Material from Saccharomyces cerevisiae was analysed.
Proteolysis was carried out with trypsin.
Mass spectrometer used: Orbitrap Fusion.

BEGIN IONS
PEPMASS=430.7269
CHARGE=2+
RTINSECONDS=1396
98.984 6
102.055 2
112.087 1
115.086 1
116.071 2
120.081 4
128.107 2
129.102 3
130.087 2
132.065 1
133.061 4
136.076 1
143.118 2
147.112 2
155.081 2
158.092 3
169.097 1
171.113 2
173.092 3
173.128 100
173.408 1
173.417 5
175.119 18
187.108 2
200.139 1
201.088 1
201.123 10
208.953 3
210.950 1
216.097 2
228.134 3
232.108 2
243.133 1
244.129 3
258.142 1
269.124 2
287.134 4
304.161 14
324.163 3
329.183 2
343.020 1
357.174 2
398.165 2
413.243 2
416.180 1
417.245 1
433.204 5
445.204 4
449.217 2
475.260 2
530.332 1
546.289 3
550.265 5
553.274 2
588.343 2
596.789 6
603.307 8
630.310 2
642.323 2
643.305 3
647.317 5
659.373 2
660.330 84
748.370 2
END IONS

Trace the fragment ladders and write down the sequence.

The precursor at m/z 430.7269, charge 2+, has a neutral mass of 859.439 Da.

y fragments, read from the C-terminus, starting with one water and one proton (19.018):
y1 175.119: +156.101 = R
y2 304.161: +129.042 = E
y3 433.204: +129.043 = E
y4 546.289: +113.085 = L/I
y5 603.307: +57.018 = G
y6 660.330: +57.023 = G
From the last y ion to the intact peptide (MH+): 200.12 = tentatively L/I + S, or T + V, order unknown

b ladder as read from the N-terminus, with a proton (1.007) as the base:
b2 201.123: +200.116 = tentatively L/I + S, or T + V, order unknown
b3 258.142: +57.019 = G

From these steps alone: {200.116}GGLEER. L stands for leucine or isoleucine, which have the same mass.

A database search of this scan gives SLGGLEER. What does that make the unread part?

- SL: calculated 200.116, observed 200.116
The whole peptide comes to 859.440 Da, against 859.439 measured.

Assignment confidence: firm, 99%
Identified fragments:
173.128  a2
660.330  y6
175.119  y1
304.161  y2
201.123  b2
603.307  y5
433.204  y3
287.134  y2-NH3
643.305  y6-NH3
158.092  y1-NH3
228.134  int. LGG
546.289  y4
143.118  int. LG-CO
171.113  int. LG
357.174  int. GGLE
642.323  y6-H2O
102.055  immonium E
416.180  y3-NH3
258.142  b3
112.087  immonium R-NH3
243.133  int. LE